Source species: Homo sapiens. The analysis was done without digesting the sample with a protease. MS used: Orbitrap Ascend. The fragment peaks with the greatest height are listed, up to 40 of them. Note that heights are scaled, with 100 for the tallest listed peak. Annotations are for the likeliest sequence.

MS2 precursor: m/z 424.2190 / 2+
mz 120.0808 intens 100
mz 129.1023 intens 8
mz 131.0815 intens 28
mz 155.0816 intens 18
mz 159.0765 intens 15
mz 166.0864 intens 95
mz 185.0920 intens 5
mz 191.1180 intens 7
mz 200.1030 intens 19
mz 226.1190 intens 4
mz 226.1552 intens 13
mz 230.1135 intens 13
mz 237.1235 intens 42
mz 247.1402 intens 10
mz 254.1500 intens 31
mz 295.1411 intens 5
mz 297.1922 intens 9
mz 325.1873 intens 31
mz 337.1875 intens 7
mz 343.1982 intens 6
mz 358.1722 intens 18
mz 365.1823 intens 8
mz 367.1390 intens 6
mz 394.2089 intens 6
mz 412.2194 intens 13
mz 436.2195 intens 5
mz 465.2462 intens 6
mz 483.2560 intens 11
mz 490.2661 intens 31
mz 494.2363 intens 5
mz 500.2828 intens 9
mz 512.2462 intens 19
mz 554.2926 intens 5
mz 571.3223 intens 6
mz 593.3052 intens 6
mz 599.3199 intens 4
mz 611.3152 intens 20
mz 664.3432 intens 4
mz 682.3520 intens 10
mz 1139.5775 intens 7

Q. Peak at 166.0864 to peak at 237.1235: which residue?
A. Here the gap is 71.0371, a match for alanine (A) with its residue mass of 71.0371.

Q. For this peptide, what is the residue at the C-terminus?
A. F (phenylalanine).

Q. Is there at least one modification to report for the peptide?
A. No modification to report.

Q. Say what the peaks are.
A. {"y1": 166.0864, "y2": 237.1235, "y3": 365.1823, "b2": 155.0816, "b4": 325.1873, "b6": 483.2560, "b7": 611.3152, "b8": 682.3520, "b6-H2O": 465.2462, "b7-H2O": 593.3052, "b8-H2O": 664.3432, "a4": 297.1922, "int(QA)": 200.1030, "int(PGLASQ)": 554.2926, "imm. F": 120.0808}

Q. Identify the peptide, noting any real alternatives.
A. GPGLASQAF - 0.90
Likely co-fragmented peptide: SAAQPGVAF (2+), giving b2 159.0765, b3 230.1135, b4 358.1722, y5 490.2661, b6 512.2462